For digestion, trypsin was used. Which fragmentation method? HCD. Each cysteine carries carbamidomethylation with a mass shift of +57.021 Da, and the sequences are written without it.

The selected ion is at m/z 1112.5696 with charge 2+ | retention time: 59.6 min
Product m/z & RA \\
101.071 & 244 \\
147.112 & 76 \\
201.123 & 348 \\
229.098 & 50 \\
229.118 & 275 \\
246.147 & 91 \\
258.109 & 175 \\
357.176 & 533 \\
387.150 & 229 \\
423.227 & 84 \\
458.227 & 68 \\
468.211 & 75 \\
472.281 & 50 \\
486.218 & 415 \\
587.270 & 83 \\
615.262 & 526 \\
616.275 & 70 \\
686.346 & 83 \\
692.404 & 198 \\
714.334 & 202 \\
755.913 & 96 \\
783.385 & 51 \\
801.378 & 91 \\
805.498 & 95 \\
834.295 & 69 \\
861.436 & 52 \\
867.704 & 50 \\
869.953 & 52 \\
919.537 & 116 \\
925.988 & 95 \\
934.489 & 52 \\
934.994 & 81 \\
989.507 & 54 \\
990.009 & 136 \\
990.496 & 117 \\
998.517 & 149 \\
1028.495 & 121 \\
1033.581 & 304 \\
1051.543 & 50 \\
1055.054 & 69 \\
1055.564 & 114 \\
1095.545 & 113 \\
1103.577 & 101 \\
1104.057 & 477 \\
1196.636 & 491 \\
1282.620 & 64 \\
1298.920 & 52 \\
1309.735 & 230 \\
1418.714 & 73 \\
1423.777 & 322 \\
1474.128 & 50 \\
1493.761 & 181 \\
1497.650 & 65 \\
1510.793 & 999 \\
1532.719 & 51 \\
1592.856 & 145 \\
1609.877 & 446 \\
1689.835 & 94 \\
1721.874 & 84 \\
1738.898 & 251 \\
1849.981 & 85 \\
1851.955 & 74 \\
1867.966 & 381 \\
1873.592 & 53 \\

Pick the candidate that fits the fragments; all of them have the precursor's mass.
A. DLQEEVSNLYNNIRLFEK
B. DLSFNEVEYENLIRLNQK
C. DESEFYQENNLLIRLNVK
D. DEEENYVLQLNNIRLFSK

DLQEEVSNLYNNIRLFEK, option A.

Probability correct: 99%
Ions assigned: 101.07 imm(Q) | 147.11 y1 | 201.12 a2 | 229.12 b2 | 258.11 internal QE | 357.18 b3 | 387.15 internal QEE | 423.23 y3 | 458.23 a4 | 468.21 b4-H2O | 486.22 b4 | 587.27 a5 | 615.26 b5 | 692.40 y5 | 714.33 b6 | 755.91 y12++ | 801.38 b7 | 805.50 y6 | 861.44 y14-NH3++ | 869.95 y14++ | 919.54 y7 | 934.49 y15++ | 934.99 y15++ isotope | 989.51 y16-H2O++ | 990.01 y16-NH3++ | 998.52 y16++ | 1028.50 b9 | 1033.58 y8 | 1055.05 y17++ | 1055.56 y17++ isotope | 1103.58 prec-H2O++ | 1104.06 prec-NH3++ | 1196.64 y9 | 1309.74 y10 | 1423.78 y11 | 1493.76 y12-NH3 | 1510.79 y12 | 1532.72 b13 | 1592.86 y13-NH3 | 1609.88 y13 | 1721.87 y14-NH3 | 1738.90 y14 | 1849.98 y15-H2O | 1867.97 y15